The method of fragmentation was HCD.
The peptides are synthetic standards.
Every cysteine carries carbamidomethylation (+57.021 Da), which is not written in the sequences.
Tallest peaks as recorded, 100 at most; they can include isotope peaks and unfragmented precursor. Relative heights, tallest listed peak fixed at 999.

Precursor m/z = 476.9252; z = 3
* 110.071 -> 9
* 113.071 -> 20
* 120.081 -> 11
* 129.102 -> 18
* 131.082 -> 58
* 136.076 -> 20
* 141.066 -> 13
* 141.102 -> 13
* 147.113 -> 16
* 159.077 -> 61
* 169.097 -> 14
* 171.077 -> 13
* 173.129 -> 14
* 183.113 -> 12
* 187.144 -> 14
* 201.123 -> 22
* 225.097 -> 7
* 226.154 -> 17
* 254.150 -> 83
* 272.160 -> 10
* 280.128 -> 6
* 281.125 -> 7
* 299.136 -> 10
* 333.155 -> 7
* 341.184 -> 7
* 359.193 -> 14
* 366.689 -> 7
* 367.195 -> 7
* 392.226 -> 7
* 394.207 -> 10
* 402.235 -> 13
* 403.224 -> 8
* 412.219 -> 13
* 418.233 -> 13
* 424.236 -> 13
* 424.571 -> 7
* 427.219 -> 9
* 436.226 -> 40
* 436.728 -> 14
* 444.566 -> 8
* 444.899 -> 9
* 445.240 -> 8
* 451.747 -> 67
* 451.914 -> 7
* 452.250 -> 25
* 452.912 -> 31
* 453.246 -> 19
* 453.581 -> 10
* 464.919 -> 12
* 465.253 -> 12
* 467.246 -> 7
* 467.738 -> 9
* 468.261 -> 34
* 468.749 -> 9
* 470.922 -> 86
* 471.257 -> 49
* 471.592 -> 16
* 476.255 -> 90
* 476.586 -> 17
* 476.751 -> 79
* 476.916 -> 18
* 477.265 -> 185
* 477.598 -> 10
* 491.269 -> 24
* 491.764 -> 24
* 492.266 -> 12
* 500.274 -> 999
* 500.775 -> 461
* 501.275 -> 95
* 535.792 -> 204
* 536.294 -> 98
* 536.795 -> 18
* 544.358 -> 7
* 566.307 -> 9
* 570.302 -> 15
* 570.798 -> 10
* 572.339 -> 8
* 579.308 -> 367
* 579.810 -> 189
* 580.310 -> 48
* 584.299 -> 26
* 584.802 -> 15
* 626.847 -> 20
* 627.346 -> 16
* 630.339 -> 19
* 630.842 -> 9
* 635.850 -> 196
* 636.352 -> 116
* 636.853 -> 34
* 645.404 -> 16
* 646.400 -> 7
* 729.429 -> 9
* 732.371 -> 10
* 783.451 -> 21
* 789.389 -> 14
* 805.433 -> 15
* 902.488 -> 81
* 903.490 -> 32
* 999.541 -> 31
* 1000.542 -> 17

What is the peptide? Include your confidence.
GTLSAPPCTQRIK (prob. 99%)

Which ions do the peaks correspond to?
y8^2 = 500.274, y8^2+i = 500.775, y10^2 = 579.308, y9^2 = 535.792, y11^2 = 635.850, y10^2+i = 579.810, y11^2+i = 636.352, y9^2+i = 536.294, y8^2+2i = 501.275, p-H2O^3 = 470.922, b3-H2O = 254.150, y7 = 902.488, y7^2 = 451.747, b2 = 159.077, a2 = 131.082, p-H2O^3+i = 471.257, y10^2+2i = 580.310, y11^2+2i = 636.853, y7+i = 903.490, y8 = 999.541, y7^2+i = 452.250, y8-NH3^2 = 491.764, y8-H2O^2 = 491.269, internal LS = 201.123, y11-H2O^2 = 626.847, y9^2+2i = 536.795, y1-H2O = 129.102, y8+i = 1000.542, p-H2O^3+2i = 471.592, y1 = 147.113, y5 = 645.404, y11-H2O^2+i = 627.346, y10-H2O^2 = 570.302, y6 = 805.433, b4 = 359.193, internal LS-CO = 173.129, internal AP = 169.097, b5-H2O = 412.219, b2-H2O = 141.066, y11^3 = 424.236, internal AP-CO = 141.102, internal LS-H2O = 183.113, y8-NH3^2+i = 492.266, b3 = 272.160, y6^2 = 403.224, b4-H2O = 341.184, y4 = 544.358, y11^3+i = 424.571